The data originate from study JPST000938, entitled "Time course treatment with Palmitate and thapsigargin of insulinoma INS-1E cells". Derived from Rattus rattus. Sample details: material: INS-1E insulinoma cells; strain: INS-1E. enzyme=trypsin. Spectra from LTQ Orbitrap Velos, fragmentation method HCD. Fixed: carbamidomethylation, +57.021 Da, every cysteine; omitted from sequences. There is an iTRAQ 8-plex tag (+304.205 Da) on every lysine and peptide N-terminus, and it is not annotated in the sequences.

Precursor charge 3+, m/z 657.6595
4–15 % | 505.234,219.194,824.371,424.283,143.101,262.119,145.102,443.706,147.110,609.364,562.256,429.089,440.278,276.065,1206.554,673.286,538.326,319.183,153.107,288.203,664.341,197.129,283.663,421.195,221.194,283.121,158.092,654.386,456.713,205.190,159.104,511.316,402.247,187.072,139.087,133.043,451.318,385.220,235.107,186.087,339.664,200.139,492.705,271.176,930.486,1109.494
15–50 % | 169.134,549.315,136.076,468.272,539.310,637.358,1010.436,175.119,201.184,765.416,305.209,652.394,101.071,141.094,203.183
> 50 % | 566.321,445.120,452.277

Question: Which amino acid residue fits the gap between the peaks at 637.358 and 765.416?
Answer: The step is 128.058; glutamine (Q) has residue mass 128.059 and matches it.

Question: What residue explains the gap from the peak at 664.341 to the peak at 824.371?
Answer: The observed gap, 160.030, agrees with the residue mass of cysteine (C) with carbamidomethylation, 160.031.

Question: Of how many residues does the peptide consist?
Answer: A total of 14 residues.

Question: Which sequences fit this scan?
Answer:
1) FNAQPVGECDFNIR [confident, 99%]

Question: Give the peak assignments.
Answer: 101.071 Q immonium; 133.043 C(cam) immonium; 158.092 y1-NH3; 175.119 y1; 271.176 y2-NH3; 288.203 y2; 305.209 intact tag; 385.220 y3-NH3; 402.247 y3; 424.283 a1; 452.277 b1; 538.326 a2; 549.315 y4; 566.321 b2; 609.364 a3; 637.358 b3; 664.341 y5; 765.416 b4; 824.371 y6; 1010.436 y8; 1109.494 y9; 1206.554 y10

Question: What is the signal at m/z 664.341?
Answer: The ion observed at m/z 664.341 is y5. It represents the last 5 residues (DFNIR), charge 1+.

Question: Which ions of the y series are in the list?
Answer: y1, y2, y3, y4, y5, y6, y8, y9 and y10.

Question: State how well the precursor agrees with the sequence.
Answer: Theoretical m/z = 657.6614, thus error = -2.9 ppm.